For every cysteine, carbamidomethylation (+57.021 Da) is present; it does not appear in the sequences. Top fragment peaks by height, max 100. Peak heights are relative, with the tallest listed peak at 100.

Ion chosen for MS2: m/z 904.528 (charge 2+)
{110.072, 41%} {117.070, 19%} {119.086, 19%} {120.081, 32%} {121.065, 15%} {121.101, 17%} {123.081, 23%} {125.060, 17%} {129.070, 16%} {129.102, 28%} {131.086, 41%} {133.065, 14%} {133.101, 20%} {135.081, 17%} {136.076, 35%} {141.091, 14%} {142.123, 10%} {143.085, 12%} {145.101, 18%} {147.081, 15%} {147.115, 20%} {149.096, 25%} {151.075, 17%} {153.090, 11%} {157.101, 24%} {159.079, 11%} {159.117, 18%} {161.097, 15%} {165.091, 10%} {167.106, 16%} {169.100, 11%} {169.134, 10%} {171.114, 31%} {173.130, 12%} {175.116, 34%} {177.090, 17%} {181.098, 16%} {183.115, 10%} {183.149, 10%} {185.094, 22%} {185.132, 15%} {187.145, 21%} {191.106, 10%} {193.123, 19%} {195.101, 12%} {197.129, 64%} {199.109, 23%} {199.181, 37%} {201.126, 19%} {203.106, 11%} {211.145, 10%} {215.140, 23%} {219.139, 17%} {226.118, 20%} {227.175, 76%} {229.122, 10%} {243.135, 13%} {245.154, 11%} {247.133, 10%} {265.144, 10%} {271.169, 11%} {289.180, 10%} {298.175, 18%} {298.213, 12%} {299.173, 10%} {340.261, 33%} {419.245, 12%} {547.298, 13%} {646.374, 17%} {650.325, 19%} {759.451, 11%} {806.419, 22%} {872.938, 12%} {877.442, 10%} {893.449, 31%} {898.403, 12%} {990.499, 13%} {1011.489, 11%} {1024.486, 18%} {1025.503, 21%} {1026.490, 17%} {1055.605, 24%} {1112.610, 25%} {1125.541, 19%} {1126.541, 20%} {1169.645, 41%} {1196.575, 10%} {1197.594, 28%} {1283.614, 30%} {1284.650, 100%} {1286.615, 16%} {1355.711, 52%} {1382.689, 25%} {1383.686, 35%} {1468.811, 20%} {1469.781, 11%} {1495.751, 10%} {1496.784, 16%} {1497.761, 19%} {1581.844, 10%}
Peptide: LIILAN[Deamidated]GGPQALVQIMR
Match confidence: 98%
Calculated mass: 1807.0390 Da
Explained intensity: 25%
Cleavages seen: 12 of 16
From protein: Junction plakoglobin (JUP, P14923)
Marked peaks: 175.12 y1, 419.25 y3, 547.30 y4, 646.37 y5, 759.45 y6, 1055.61 y9, 1112.61 y10, 1169.65 y11, 1284.65 y12, 1355.71 y13, 1468.81 y14, 227.18 b2, 340.26 b3, 199.18 a2, 298.21 int(ILA)

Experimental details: The sample was prepared from Homo sapiens. Sample conditions: material: integrin adhesion complexes from keratinocytes; time: 72 h culture; extract: DTBP-crosslinked integrin adhesion complex isolation, in-gel trypsin digestion. Digestion of the proteins employed trypsin. The measurements were made on Q Exactive HF.